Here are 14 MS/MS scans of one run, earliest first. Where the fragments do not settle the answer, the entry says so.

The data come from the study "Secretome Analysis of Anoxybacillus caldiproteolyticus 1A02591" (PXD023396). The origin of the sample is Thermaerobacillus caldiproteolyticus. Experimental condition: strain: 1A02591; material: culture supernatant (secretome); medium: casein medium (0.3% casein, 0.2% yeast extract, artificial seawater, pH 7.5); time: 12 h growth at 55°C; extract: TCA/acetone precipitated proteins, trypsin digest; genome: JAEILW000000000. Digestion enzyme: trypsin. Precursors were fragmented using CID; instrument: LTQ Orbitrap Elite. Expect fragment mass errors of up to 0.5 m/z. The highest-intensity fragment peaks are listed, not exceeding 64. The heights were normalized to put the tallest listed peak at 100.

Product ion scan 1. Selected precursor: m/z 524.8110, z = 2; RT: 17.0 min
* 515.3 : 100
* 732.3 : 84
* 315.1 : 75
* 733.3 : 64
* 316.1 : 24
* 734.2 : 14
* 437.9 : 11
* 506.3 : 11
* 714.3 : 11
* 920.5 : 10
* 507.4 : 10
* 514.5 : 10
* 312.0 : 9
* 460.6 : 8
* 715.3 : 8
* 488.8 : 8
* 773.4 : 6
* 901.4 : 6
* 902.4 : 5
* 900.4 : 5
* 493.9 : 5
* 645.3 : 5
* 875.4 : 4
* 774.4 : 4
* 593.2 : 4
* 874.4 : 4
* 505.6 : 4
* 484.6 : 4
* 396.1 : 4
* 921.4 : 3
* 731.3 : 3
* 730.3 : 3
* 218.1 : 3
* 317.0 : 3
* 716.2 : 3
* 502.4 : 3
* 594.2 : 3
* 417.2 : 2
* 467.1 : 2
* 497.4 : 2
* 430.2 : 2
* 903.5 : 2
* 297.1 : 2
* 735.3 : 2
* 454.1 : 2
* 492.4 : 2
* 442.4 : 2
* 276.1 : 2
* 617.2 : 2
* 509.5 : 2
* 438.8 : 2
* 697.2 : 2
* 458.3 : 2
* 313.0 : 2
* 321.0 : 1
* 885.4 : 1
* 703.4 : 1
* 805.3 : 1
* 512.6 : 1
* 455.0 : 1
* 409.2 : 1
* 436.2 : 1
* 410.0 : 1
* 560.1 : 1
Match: KFKEVAAQK, probability 0.75
Precursor neutral mass: 1047.607 Da
Marked peaks: 417.2 y4 | 645.3 y6 | 773.4 y7 | 920.5 y8 | 460.6 y8^2+ | 703.4 b6 | 774.4 b7 | 921.4 y8 isotope

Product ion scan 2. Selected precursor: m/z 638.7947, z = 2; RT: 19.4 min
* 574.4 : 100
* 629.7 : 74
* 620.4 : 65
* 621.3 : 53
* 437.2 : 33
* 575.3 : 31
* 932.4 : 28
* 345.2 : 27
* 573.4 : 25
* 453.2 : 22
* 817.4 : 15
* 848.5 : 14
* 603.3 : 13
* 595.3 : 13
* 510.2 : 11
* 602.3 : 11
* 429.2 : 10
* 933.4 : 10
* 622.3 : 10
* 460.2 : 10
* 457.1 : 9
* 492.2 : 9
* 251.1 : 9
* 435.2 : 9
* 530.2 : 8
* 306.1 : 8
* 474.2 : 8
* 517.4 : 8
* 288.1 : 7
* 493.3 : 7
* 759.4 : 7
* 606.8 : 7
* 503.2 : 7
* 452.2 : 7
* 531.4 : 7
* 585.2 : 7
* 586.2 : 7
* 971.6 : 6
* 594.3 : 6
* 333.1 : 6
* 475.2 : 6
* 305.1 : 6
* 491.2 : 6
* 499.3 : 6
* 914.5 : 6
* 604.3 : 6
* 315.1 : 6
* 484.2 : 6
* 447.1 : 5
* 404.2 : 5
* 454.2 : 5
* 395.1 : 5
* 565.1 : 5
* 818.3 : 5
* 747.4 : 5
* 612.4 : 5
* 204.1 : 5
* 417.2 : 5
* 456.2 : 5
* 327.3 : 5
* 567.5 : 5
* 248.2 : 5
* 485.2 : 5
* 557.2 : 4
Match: YGAHTTADDPTK, probability 0.98
Explained intensity: 29%; From protein: Pyruvate dehydrogenase E1 component subunit alpha (HNR31_001959, A0A7W0C055); Location: 253-264; Precursor neutral mass: 1275.575 Da
Marked peaks: 248.2 y2 | 345.2 y3 | 460.2 y4 | 575.3 y5 | 747.4 y7 | 848.5 y8 | 429.2 b4 | 530.2 b5 | 817.4 b8 | 932.4 b9 | 327.3 y3-18 | 629.7 parent-18^2+ | 818.3 b8 isotope | 933.4 b9 isotope

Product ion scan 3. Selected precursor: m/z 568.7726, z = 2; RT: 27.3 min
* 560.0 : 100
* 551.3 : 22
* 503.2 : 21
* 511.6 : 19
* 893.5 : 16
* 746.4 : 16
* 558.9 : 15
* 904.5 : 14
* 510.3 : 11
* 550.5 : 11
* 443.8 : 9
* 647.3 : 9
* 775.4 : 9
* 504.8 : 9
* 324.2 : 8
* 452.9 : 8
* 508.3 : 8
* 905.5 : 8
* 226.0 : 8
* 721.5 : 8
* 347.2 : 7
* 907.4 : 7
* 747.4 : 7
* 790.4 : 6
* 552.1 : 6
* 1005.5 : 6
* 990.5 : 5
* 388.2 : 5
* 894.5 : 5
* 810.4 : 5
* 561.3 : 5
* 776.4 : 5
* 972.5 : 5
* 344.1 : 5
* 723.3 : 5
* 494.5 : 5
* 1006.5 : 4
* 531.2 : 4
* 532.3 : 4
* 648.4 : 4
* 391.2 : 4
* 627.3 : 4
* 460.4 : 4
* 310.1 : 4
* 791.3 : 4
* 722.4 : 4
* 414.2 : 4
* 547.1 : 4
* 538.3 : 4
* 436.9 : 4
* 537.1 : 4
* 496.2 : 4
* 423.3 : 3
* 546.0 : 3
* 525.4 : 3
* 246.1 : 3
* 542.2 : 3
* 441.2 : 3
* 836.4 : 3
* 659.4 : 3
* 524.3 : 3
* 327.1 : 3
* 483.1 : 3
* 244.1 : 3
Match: MTEQHYSIK, probability 0.95
Explained intensity: 50%; From protein: MarR family protease production transcriptional regulator HPr (HNR31_001571, A0A7V9Z6E7); Location: 7-15; Precursor neutral mass: 1135.531 Da
Marked peaks: 347.2 y3 | 510.3 y4 | 647.3 y5 | 324.2 y5^2+ | 775.4 y6 | 388.2 y6^2+ | 904.5 y7 | 452.9 y7^2+ | 1005.5 y8 | 503.2 y8^2+ | 627.3 b5 | 790.4 b6 | 990.5 b8 | 443.8 y7-18^2+ | 344.1 b3-18 | 972.5 b8-18 | 560.0 parent-18^2+ | 648.4 y5 isotope | 776.4 y6 isotope | 791.3 b6 isotope | 905.5 y7 isotope | 1006.5 y8 isotope

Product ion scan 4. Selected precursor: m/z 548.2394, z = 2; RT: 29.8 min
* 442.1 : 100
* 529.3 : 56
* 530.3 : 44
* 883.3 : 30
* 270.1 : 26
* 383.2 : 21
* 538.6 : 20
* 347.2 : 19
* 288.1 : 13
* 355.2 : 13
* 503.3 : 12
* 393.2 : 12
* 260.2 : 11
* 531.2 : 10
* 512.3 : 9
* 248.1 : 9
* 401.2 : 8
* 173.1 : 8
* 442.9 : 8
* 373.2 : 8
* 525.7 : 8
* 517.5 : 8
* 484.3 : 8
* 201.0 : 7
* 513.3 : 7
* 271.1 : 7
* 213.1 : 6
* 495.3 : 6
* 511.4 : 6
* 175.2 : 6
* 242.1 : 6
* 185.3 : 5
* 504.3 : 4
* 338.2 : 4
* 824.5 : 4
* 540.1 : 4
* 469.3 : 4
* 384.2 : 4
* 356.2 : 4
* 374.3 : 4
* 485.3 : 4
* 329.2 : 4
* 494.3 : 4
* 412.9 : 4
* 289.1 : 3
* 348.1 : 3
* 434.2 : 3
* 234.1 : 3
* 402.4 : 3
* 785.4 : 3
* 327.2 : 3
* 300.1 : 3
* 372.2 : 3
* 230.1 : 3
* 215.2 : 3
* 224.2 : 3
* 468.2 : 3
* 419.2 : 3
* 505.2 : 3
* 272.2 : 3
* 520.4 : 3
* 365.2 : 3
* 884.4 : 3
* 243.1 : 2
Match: unidentified
Precursor neutral mass: 1094.464 Da

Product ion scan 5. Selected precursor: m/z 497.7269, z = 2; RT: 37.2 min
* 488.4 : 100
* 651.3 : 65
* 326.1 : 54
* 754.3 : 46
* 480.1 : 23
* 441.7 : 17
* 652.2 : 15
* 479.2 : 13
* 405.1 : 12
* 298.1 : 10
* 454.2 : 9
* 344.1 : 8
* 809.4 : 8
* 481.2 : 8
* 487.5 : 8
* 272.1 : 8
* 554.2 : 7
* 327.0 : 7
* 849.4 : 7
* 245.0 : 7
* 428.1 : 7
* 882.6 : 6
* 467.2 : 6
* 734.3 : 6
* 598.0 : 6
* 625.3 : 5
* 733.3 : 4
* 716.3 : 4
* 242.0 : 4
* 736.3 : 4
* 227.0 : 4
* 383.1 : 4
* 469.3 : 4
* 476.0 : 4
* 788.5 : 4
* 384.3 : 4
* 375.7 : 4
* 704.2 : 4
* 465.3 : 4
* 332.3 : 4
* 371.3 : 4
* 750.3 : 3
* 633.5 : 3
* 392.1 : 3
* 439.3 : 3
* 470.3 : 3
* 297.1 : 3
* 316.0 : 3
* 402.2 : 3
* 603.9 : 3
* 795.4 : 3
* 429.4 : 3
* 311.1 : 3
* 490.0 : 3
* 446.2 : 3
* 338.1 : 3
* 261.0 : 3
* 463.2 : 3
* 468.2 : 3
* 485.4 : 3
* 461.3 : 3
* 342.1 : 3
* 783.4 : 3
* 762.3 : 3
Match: none found
Precursor neutral mass: 993.439 Da

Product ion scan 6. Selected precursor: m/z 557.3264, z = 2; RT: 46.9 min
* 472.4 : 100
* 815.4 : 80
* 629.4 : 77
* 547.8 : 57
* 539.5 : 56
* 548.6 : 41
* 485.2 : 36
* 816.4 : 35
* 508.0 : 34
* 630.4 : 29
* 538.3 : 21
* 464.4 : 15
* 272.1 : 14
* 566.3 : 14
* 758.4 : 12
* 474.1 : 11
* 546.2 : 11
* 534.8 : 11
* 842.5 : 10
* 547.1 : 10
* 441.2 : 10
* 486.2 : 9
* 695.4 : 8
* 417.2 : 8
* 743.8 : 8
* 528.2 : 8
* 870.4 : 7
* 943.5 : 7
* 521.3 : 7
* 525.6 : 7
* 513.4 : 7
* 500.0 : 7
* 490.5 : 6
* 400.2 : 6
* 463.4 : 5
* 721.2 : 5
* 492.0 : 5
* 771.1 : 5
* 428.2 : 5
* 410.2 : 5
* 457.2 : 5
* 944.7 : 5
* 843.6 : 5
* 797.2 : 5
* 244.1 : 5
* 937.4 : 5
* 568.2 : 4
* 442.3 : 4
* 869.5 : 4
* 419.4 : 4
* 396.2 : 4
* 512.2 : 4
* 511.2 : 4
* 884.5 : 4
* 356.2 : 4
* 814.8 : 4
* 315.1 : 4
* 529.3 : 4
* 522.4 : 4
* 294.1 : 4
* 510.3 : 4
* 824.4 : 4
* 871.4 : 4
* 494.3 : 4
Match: VAKGEPLFPR, probability 0.90
Explained intensity: 52%; From protein: Methionine--tRNA ligase (metG, A0A7V9Z9S7); Location: 501-510; Precursor neutral mass: 1112.638 Da
Marked peaks: 272.1 y2 | 419.4 y3 | 629.4 y5 | 758.4 y6 | 815.4 y7 | 943.5 y8 | 472.4 y8^2+ | 508.0 y9^2+ | 356.2 b4 | 485.2 b5 | 695.4 b7 | 842.5 b8 | 824.4 b8-18 | 486.2 b5 isotope | 630.4 y5 isotope | 816.4 y7 isotope | 843.6 b8 isotope | 944.7 y8 isotope

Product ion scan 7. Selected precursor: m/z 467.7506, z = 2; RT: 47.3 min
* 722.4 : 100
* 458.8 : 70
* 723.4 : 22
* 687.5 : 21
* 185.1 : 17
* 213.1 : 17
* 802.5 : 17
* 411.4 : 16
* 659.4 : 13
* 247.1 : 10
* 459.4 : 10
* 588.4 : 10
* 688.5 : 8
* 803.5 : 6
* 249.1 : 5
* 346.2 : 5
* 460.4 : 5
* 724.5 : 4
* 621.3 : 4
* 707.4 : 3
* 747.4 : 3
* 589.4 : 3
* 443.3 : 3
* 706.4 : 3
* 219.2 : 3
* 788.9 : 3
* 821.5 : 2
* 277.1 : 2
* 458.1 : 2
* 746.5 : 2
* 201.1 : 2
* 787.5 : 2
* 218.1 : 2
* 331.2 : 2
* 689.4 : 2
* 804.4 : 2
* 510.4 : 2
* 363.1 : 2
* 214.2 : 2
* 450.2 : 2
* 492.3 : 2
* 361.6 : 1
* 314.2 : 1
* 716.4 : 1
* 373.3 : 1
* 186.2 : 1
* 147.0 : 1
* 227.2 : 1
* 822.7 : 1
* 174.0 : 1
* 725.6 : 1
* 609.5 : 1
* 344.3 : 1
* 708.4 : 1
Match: LVTEDMVK, probability 0.80
Precursor neutral mass: 933.487 Da
Marked peaks: 247.1 y4^2+ | 621.3 y5 | 722.4 y6 | 821.5 y7 | 411.4 y7^2+ | 213.1 b2 | 443.3 b4 | 185.1 a2 | 458.8 parent-18^2+ | 723.4 y6 isotope | 822.7 y7 isotope

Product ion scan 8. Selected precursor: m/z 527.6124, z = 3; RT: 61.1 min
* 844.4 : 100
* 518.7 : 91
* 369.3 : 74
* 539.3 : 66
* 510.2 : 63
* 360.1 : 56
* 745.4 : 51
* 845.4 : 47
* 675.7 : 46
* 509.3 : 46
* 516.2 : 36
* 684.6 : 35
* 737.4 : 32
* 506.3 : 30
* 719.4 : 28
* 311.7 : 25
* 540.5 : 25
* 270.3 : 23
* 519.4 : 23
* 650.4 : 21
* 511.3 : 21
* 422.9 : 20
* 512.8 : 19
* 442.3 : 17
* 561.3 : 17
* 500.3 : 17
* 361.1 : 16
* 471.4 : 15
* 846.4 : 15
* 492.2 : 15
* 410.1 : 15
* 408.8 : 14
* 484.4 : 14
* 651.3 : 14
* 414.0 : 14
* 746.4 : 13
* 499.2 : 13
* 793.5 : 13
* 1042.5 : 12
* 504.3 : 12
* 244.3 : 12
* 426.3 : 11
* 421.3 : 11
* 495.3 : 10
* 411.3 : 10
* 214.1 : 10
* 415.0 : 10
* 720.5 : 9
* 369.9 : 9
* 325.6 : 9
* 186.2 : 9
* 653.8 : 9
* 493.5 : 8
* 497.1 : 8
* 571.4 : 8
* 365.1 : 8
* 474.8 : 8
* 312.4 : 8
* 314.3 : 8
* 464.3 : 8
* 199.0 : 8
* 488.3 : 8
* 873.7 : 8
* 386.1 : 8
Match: NVMREDVPTPGIPR, probability 0.95
Explained intensity: 41%; From protein: Aspartyl/glutamyl-tRNA(Asn/Gln) amidotransferase subunit C (gatC, A0A7W0C121); Location: 61-74; Precursor neutral mass: 1579.815 Da
Marked peaks: 442.3 y4 | 539.3 y5 | 270.3 y5^2+ | 737.4 y7 | 369.3 y7^2+ | 684.6 y12^2+ | 214.1 b2 | 745.4 b6 | 844.4 b7 | 422.9 b7^2+ | 471.4 b8^2+ | 1042.5 b9 | 512.8 b9-18^2+ | 561.3 b10-18^2+ | 186.2 a2 | 540.5 y5 isotope | 746.4 b6 isotope | 845.4 b7 isotope

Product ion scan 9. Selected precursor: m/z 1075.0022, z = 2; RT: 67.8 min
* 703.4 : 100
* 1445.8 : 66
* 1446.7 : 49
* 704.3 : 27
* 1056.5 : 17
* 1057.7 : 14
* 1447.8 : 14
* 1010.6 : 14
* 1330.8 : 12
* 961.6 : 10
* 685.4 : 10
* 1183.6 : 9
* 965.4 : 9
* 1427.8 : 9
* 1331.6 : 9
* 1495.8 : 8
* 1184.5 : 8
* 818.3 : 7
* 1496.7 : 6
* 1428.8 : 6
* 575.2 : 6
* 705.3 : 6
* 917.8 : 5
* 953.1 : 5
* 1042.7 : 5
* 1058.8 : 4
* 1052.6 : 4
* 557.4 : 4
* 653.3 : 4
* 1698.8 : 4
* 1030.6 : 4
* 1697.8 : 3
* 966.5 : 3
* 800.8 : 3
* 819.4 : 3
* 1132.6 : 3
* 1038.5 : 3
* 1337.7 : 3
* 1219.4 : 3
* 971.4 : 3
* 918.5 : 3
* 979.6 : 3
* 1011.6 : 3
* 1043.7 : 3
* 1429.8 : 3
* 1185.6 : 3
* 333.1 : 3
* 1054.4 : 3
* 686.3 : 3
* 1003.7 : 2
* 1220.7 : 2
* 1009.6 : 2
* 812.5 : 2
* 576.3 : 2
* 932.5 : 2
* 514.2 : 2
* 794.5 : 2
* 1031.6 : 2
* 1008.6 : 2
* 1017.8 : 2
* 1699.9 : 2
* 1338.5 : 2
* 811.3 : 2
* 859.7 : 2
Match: no peptide assigned
Precursor neutral mass: 2147.990 Da

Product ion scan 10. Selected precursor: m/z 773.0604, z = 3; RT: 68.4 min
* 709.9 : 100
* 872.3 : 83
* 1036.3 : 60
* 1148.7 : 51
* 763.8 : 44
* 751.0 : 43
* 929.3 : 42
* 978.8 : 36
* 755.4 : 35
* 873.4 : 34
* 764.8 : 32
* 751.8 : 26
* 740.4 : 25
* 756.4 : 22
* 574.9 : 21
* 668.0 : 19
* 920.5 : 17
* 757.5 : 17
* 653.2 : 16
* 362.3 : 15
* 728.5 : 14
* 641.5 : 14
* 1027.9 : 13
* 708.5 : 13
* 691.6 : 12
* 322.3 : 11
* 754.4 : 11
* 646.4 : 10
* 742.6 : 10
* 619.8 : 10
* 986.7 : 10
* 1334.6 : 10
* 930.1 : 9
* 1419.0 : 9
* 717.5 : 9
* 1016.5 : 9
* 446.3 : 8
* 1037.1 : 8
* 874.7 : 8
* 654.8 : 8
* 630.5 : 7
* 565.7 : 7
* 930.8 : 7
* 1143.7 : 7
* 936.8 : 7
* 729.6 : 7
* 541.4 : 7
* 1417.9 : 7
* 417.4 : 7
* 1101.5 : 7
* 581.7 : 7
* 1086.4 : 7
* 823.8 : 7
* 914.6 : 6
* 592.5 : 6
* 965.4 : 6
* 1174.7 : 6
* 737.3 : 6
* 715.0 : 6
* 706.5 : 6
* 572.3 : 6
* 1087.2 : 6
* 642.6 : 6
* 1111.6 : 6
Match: VFDVNPDGKSDREVALEGIEK, probability 0.95
Explained intensity: 24%; From protein: long-chain-alcohol dehydrogenase (HNR31_002379, A0A7W0C0N7); Location: 311-331; Precursor neutral mass: 2316.159 Da
Marked peaks: 572.3 y10^2+ | 737.3 y13^2+ | 929.3 y17^2+ | 978.8 y18^2+ | 1036.3 y19^2+ | 574.9 y5 or b5 | 728.5 y13-17^2+ or y13-18^2+ | 872.3 y16^2+ or b16^2+

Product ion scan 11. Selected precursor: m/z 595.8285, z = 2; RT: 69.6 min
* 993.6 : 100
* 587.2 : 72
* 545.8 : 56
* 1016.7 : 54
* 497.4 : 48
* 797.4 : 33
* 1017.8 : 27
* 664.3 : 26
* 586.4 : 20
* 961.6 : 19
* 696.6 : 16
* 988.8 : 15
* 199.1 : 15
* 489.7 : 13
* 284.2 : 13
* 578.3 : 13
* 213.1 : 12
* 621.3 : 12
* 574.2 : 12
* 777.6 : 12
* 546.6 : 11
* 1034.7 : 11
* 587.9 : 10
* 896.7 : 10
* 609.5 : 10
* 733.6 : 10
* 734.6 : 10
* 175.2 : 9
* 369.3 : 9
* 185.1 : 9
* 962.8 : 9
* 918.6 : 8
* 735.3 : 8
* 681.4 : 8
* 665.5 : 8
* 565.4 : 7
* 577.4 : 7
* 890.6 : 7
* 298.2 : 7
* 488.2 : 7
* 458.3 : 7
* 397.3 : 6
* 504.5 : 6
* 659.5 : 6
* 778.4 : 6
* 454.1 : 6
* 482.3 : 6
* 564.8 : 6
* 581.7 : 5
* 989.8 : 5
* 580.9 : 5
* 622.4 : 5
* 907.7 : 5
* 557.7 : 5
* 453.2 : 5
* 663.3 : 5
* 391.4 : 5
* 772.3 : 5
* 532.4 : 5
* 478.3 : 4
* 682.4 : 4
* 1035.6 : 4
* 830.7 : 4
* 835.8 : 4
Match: no reliable match
Precursor neutral mass: 1189.642 Da

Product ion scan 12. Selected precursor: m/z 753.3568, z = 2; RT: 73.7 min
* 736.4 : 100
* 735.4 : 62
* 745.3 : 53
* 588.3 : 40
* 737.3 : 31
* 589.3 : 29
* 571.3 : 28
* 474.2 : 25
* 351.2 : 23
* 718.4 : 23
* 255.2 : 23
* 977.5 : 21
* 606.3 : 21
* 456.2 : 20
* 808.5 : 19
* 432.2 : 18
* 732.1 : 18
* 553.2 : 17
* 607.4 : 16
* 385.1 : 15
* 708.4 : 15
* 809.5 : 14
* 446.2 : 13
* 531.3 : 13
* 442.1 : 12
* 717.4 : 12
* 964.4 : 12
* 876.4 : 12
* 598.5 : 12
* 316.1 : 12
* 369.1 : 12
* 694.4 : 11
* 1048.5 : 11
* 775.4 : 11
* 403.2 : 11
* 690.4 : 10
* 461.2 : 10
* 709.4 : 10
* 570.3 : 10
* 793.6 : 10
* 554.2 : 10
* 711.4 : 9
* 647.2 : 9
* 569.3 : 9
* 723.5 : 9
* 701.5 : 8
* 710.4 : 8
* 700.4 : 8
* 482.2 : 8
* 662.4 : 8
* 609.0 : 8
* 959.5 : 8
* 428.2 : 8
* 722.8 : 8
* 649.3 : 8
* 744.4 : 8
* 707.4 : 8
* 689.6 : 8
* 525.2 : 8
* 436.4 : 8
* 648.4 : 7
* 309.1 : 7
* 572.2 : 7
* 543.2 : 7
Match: unknown
Precursor neutral mass: 1504.699 Da

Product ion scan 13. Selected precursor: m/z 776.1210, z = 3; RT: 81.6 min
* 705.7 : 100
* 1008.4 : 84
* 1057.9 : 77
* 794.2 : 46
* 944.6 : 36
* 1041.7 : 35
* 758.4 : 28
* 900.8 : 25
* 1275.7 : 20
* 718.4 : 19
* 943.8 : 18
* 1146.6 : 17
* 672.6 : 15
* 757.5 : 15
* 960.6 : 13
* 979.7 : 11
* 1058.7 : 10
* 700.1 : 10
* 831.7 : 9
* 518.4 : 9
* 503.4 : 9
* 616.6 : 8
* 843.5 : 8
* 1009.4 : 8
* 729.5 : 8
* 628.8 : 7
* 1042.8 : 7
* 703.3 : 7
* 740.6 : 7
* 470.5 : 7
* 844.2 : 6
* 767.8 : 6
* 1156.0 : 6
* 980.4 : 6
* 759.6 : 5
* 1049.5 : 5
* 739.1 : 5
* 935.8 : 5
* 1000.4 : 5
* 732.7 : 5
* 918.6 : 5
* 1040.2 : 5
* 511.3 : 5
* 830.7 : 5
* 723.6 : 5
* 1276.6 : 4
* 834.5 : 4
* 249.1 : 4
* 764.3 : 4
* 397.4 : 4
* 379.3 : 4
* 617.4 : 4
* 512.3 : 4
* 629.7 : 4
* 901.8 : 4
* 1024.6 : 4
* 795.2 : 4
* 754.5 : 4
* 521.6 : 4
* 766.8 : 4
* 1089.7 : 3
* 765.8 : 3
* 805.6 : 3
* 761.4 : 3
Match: LVVGASNVPHAEILEQAKPILK, probability 0.90
Explained intensity: 49%; From protein: Lipoprotein (HNR31_002449, A0A7V9Z7U3); Location: 37-58; Precursor neutral mass: 2325.341 Da
Marked peaks: 470.5 y4 | 794.2 y14^2+ | 843.5 y15^2+ | 900.8 y16^2+ | 943.8 y17^2+ | 979.7 y18^2+ | 1008.4 y19^2+ | 672.6 y19^3+ | 1057.9 y20^2+ | 705.7 y20^3+ | 740.6 b8

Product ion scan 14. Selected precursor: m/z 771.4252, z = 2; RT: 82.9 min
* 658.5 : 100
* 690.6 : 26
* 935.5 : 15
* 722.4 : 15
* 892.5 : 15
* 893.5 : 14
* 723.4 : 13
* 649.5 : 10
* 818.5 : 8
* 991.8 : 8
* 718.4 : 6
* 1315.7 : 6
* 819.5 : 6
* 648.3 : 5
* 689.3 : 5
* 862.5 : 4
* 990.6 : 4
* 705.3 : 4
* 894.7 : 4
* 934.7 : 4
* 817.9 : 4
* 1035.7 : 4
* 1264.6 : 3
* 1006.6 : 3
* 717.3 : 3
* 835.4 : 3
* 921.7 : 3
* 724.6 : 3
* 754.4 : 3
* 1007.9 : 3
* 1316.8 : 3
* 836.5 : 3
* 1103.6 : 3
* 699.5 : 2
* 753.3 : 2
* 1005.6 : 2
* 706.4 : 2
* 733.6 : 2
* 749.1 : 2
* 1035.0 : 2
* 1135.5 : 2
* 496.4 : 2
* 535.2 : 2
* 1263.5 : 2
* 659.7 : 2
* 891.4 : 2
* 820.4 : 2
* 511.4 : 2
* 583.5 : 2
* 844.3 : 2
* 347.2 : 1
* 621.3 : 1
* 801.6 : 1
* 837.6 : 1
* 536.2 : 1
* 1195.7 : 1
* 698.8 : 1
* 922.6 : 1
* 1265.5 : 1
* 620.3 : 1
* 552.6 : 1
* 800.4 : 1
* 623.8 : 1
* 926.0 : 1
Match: LLPDLQEGETVISK, probability 0.90
Explained intensity: 36%; From protein: DNA topoisomerase 1 (topA, A0A7V9Z4R7); Location: 432-445; Precursor neutral mass: 1540.836 Da
Marked peaks: 733.6 y7 | 862.5 y8 | 990.6 y9 | 1103.6 y10 | 1315.7 y12 | 658.5 y12^2+ | 649.5 y12-18^2+ | 1316.8 y12 isotope